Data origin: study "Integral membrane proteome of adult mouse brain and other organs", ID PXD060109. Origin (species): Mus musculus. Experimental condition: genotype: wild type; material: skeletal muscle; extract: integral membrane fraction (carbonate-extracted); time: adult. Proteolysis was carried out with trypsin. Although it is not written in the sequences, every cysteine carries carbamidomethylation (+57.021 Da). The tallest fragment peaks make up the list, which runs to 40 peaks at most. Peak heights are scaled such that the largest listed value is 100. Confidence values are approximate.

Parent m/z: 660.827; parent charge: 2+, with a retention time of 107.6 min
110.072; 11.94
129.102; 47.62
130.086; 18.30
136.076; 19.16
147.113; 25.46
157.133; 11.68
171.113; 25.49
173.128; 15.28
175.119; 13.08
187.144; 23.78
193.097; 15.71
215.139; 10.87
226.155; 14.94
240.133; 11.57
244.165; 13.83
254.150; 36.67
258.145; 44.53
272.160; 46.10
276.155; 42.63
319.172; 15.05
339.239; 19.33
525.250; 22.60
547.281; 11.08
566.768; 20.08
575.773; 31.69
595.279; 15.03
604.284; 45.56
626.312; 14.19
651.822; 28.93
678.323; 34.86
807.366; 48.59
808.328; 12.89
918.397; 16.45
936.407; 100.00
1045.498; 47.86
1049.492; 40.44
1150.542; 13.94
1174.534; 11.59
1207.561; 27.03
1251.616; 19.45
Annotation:
147.113: y1 +K
276.155: y2 +E
547.281: y4 +RD
678.323: y5 +M
807.366: y6 +E
936.407: y7 +E
1049.492: y8 +L
525.250: y8++
1150.542: y9 +T
575.773: y9++
1207.561: y10 +G
604.284: y10++
171.113: b2 +LG
272.160: b3 +T
1045.498: b9
1174.534: b10 +E
129.102: y1-H2O
130.086: y1-NH3
258.145: y2-H2O
918.397: y7-H2O
566.768: y9-H2O++
595.279: y10-H2O++
254.150: b3-H2O
244.165: a3
651.822: p-H2O++
187.144: int TL-CO
215.139: int TL
ID: LGTLEEMRDEK, 0.99
Formula: C54H93N15O21S
Theoretical neutral mass: 1319.6391 Da
Cleavages seen: 9 of 10
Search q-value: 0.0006
Source protein: Myosin-4 (Myh4, Q5SX39)
Taxon: Mus musculus
Precursor neutral mass: 1319.639 Da